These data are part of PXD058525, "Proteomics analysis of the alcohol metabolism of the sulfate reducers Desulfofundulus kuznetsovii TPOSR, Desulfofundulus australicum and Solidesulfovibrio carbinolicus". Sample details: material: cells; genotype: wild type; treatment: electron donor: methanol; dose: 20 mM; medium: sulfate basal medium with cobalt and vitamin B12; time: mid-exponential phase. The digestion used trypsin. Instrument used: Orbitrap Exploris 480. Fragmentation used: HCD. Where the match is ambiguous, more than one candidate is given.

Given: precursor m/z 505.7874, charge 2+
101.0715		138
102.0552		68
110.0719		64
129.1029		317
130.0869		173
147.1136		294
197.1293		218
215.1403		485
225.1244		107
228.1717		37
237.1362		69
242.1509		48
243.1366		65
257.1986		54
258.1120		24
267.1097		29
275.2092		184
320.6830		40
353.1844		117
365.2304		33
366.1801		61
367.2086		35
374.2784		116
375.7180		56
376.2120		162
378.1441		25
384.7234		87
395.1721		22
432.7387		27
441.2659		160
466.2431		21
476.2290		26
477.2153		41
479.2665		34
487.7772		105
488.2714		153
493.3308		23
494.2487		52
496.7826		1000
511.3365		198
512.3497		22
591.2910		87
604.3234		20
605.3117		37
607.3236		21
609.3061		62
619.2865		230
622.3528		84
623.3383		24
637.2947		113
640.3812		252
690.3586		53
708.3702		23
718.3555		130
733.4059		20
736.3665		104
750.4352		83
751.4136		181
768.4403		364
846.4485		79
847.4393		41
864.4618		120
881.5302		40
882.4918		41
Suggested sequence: ELQEHVKK
How sure: 99%
Also possible: none close
Formula: C44H75N13O14 | Theoretical neutral mass: 1009.5556 Da | Precursor mass error: +4.6 ppm | Share of listed intensity explained: 84% | Bonds covered: 7 of 7 | Observed mass: 1009.560 Da | Stretches of unproven order: none
Fragment assignments:
496.7826  precursor-H2O++
215.1403  a2+
768.4403  y6+
129.1029  y1-H2O+
147.1136  y1+
640.3812  y5+
619.2865  b5-H2O+
511.3365  y4+
275.2092  y2+
751.4136  y6-NH3+
130.0869  y1-NH3+
376.2120  y6-NH3++
441.2659  y7++
101.0715  immonium Q
718.3555  b6-H2O+
864.4618  b7+
353.1844  b3-H2O+
374.2784  y3+
637.2947  b5+
225.1244  b2-H2O+
736.3665  b6+
384.7234  y6++
750.4352  y6-H2O+
846.4485  b7-H2O+
237.1362  int(HV)
102.0552  a1+
243.1366  b2+
110.0719  immonium H
609.3061  a5+
366.1801  int(EHV)
375.7180  y6-H2O++
257.1986  y2-H2O+
242.1509  int(LQ)
847.4393  b7-NH3+
881.5302  y7+
228.1717  int(VK)
365.2304  int(HVK)
267.1097  int(EH)
432.7387  b7++
258.1120  int(QE)
708.3702  a6+
493.3308  y4-H2O+
395.1721  int(QEH)